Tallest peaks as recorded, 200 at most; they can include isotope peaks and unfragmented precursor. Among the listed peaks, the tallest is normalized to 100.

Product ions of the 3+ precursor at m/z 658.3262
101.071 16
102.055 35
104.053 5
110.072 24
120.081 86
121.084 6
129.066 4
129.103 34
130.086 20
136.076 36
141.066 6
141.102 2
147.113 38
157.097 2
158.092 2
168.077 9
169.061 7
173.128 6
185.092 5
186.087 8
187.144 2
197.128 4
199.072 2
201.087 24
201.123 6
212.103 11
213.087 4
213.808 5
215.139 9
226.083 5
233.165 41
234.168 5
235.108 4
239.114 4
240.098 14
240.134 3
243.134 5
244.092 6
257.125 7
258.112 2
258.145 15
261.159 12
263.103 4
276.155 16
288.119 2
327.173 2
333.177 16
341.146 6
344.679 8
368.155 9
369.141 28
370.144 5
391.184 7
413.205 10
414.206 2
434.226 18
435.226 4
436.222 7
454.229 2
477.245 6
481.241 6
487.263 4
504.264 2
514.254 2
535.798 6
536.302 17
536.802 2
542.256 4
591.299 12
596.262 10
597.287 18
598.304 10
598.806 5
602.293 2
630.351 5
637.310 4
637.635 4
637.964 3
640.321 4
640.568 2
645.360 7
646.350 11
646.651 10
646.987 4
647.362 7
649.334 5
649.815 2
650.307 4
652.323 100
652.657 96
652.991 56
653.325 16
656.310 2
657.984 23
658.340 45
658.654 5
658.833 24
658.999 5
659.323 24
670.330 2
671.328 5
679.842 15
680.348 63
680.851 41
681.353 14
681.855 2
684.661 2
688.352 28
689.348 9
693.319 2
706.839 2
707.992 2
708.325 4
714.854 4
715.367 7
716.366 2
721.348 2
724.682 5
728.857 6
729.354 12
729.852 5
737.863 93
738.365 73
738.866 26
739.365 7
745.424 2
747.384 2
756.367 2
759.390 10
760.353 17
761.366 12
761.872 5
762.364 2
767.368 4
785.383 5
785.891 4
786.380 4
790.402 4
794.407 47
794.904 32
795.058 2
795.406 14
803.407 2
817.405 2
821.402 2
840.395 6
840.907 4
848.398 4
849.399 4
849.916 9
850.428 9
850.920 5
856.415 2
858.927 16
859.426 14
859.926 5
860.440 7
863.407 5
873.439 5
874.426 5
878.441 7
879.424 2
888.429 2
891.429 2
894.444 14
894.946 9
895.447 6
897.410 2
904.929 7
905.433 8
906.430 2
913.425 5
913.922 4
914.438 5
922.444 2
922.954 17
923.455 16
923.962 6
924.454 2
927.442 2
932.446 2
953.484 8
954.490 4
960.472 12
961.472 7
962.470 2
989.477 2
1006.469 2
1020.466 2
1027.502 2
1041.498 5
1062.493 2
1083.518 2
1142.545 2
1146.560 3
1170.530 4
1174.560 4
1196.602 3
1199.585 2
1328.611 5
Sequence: QGAEIDGRSVSLYYTGEK
Chance of being right: 0.99
Also possible: none in contention
Mods: none; Molecular formula: C85H133N23O31; Calculated monoisotopic mass: 1971.9538 Da; Error: +1.5 ppm; From protein: Nucleolin (Ncl, P09405); Position in protein: 452-469; Organism: Mus musculus; Measured neutral mass: 1971.957 Da
What each peak is: 147.113 [y1], 276.155 [y2], 333.177 [y3], 434.226 [y4], 597.287 [y5], 760.353 [y6], 873.439 [y7], 960.472 [y8], 1146.560 [y10], 680.348 [y12++], 737.863 [y13++], 794.407 [y14++], 858.927 [y15++], 894.444 [y16++], 922.954 [y17++], 186.087 [b2], 257.125 [b3], 129.103 [y1-H2O], 130.086 [y1-NH3], 258.145 [y2-H2O], 856.415 [y7-NH3], 728.857 [y13-H2O++], 729.354 [y13-NH3++], 849.916 [y15-H2O++], 168.077 [b2-H2O], 169.061 [b2-NH3], 239.114 [b3-H2O], 240.098 [b3-NH3], 368.155 [b4-H2O], 369.141 [b4-NH3], 481.241 [b5-H2O], 596.262 [b6-H2O], 897.410 [b9-NH3], 1083.518 [b11-NH3], 542.256 [b11-NH3++], 1196.602 [b12-NH3], 598.304 [b12-H2O++], 679.842 [b13-H2O++], 761.366 [b14-H2O++], 904.929 [b17-H2O++], 101.071 [a1], 158.092 [a2], 652.323 [precursor-H2O+++], 129.066 [int. GA], 173.128 [int. SL-CO], 201.087 [int. AE], 201.123 [int. SL], 215.139 [int. EI-CO], 243.134 [int. EI], 288.119 [int. TGE], 102.055 [Imm-E], 136.076 [Imm-Y], 370.144 [b4-NH3 iso1], 435.226 [y4 iso1], 598.806 [b12-H2O++ iso1], 652.657 [precursor-H2O+++ iso1], 652.991 [precursor-H2O+++ iso2], 653.325 [precursor-H2O+++ iso3], 680.851 [y12++ iso1], 681.353 [y12++ iso2], 681.855 [y12++ iso3], 729.852 [y13-NH3++ iso1], 738.365 [y13++ iso1], 738.866 [y13++ iso2], 739.365 [y13++ iso3], 761.872 [b14-H2O++ iso1], 794.904 [y14++ iso1], 795.406 [y14++ iso2], 859.426 [y15++ iso1], 859.926 [y15++ iso2], 894.946 [y16++ iso1], 895.447 [y16++ iso2], 905.433 [b17-H2O++ iso1], 923.455 [y17++ iso1], 923.962 [y17++ iso2], 961.472 [y8 iso1], 962.470 [y8 iso2]

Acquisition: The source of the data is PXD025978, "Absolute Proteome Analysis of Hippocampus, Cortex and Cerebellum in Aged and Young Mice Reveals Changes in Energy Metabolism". The sample was taken from Mus musculus. Recorded for this sample: strain: C57BL/10J; extract: SDS lysate, MED FASP LysC and trypsin digest. Peptides were produced with trypsin as the protease. Instrument = Q Exactive HF; fragmentation = HCD.